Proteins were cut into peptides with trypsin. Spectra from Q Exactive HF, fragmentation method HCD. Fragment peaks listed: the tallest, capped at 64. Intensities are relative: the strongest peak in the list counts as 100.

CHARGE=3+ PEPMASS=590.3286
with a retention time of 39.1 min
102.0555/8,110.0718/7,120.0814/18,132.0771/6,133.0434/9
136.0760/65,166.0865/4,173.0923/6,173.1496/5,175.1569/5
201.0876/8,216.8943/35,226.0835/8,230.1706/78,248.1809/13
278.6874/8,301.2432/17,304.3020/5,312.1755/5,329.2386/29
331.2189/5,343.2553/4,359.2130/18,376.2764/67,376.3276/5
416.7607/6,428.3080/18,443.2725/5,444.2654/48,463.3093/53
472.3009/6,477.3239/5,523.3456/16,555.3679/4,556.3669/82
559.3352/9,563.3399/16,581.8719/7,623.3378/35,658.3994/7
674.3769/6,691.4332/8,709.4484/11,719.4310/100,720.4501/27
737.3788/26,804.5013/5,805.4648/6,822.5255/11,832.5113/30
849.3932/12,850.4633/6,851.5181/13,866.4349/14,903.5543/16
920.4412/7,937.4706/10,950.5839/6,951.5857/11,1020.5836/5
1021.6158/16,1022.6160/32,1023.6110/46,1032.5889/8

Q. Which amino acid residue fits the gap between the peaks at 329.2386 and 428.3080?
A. Measured gap 99.0694 versus residue mass 99.0684: a match to valine (V).

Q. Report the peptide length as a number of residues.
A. It has 11 residues.

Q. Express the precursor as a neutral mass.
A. Mass (neutral) 1767.964 Da, computed as (m/z − 1.00728) × 3.

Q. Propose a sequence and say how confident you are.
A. [TMT6plex]-VVQYLAENC[Carbamidomethyl]SK[TMT6plex]
Certainty: 99%

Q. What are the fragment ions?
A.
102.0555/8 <imm E>,110.0718/7 <?>,120.0814/18 <?>,132.0771/6 <?>,133.0434/9 <imm C(cam)>
136.0760/65 <imm Y>,166.0865/4 <?>,173.0923/6 <int. AE-CO>,173.1496/5 <?>,175.1569/5 <?>
201.0876/8 <int. AE>,216.8943/35 <?>,226.0835/8 <?>,230.1706/78 <intact tag>,248.1809/13 <?>
278.6874/8 <?>,301.2432/17 <a1>,304.3020/5 <?>,312.1755/5 <y3++>,329.2386/29 <b1>
331.2189/5 <?>,343.2553/4 <?>,359.2130/18 <?>,376.2764/67 <y1>,376.3276/5 <?>
416.7607/6 <?>,428.3080/18 <b2>,443.2725/5 <?>,444.2654/48 <?>,463.3093/53 <y2>
472.3009/6 <?>,477.3239/5 <?>,523.3456/16 <?>,555.3679/4 <?>,556.3669/82 <b3>
559.3352/9 <?>,563.3399/16 <?>,581.8719/7 <?>,623.3378/35 <y3>,658.3994/7 <?>
674.3769/6 <?>,691.4332/8 <a4>,709.4484/11 <?>,719.4310/100 <b4>,720.4501/27 <?>
737.3788/26 <y4>,804.5013/5 <?>,805.4648/6 <?>,822.5255/11 <?>,832.5113/30 <b5>
849.3932/12 <y5-NH3>,850.4633/6 <?>,851.5181/13 <?>,866.4349/14 <y5>,903.5543/16 <b6>
920.4412/7 <y6-NH3>,937.4706/10 <y6>,950.5839/6 <?>,951.5857/11 <?>,1020.5836/5 <?>
1021.6158/16 <?>,1022.6160/32 <?>,1023.6110/46 <?>,1032.5889/8 <b7>

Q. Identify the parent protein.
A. Small G protein signaling modulator 2 (Sgsm2, A0A0U1RS33), residues 144 to 154.

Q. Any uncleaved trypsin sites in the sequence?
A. No missed sites.

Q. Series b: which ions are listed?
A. b1, b2, b3, b4, b5, b6 and b7.

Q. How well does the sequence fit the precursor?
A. From the calculated m/z, 590.3271, an error of +2.5 ppm follows.